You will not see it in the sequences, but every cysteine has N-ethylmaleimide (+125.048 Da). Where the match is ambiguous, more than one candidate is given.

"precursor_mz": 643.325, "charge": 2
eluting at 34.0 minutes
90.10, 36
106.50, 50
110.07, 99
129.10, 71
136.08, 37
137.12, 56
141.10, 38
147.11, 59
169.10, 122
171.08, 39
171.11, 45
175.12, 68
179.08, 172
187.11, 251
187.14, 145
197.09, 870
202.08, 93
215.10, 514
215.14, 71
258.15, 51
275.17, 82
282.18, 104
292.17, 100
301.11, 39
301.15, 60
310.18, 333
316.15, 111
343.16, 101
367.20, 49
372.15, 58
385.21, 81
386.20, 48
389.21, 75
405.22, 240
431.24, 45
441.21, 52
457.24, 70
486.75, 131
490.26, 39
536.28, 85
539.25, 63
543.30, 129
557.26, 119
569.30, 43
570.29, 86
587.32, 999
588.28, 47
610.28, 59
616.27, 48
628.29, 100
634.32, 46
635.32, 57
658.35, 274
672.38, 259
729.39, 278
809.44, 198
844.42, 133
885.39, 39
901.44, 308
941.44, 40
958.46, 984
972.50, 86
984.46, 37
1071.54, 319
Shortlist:
- (ac)-ATLGGDAAPTNQK (80%)
- another sequence or form (20%)
Precursor neutral mass: 1284.635 Da
Peak identities:
y5+	587.32
y10+	958.46
b2-H2O+	197.09
b2+	215.10
b3-H2O+	310.18
y11+	1071.54
y9+	901.44
y7+	729.39
y6+	658.35
a2+	187.11
internal-TL-CO	187.14
y8+	844.42
internal-AP	169.10
b6+	557.26
internal-LGGD	343.16
b7+	628.29
y5-NH3+	570.29
y11++	536.28
y2+	275.17
b4+	385.21
y3+	389.21
y1-H2O+	129.10
internal-TL	215.14
b6-H2O+	539.25
y1+	147.11
b7-H2O+	610.28
internal-PTNQ	441.21
y2-NH3+	258.15
b4-H2O+	367.20
parent-H2O++	634.32
internal-LG	171.11
y5-H2O+	569.30
y10-NH3+	941.44
internal-GGDA	301.11
y4+	490.26
internal-AP-CO	141.10

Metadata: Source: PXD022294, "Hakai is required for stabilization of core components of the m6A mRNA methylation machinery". Sampled organism(s): Drosophila melanogaster. Recorded for this sample: strain: S2R+; material: cells; silac mix: Hakai knockdown (heavy) vs lacZ control knockdown (light), forward. The digest was prepared with trypsin. Fragmentation by HCD; spectra measured on Q Exactive Plus.